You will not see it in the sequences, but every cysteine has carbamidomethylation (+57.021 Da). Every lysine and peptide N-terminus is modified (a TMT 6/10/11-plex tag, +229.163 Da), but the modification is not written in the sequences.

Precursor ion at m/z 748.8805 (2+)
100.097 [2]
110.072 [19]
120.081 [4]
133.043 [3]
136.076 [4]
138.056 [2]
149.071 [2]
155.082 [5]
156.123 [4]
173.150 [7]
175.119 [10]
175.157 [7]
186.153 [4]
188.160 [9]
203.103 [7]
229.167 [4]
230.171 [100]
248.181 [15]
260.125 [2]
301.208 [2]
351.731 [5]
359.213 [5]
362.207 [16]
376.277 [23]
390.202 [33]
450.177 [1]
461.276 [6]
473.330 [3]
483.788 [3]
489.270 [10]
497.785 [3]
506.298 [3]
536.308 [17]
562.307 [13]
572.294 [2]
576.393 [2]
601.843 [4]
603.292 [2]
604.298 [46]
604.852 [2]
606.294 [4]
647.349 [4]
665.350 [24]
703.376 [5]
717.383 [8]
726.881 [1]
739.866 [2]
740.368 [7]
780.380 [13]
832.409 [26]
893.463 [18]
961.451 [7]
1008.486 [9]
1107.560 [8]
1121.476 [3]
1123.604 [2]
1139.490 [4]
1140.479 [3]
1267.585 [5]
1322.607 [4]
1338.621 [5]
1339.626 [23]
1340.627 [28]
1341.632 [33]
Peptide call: CVDIDECK
Confidence in the match: high
Modified residues: only the fixed ones
Molecular formula: C56[13C]8H107N13[15N]2O21S2
Calculated mass: 1495.7416 Da
Explained intensity: 58%
Bond coverage: 7 of 7
Precursor neutral mass: 1495.746 Da
Fragment ions:
- tag ion, 230.171
- b3, 604.298
- b1, 390.202
- b5, 832.409
- y3, 665.350
- y1, 376.277
- y5, 893.463
- y2, 536.308
- a1, 362.207
- y4, 780.380
- b2, 489.270
- y6, 1008.486
- b4, 717.383
- y7, 1107.560
- b6, 961.451
- precursor-17^2+, 740.368
- a2, 461.276
- Imm-C(cam), 133.043
- b7, 1121.476

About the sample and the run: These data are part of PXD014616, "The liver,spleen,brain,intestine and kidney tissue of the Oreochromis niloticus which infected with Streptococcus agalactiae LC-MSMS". Sample species: Oreochromis niloticus niloticus. The sample: fraction: 5. Protease for the digest: trypsin. Mass spectrometer: Q Exactive. Fragmentation method: HCD.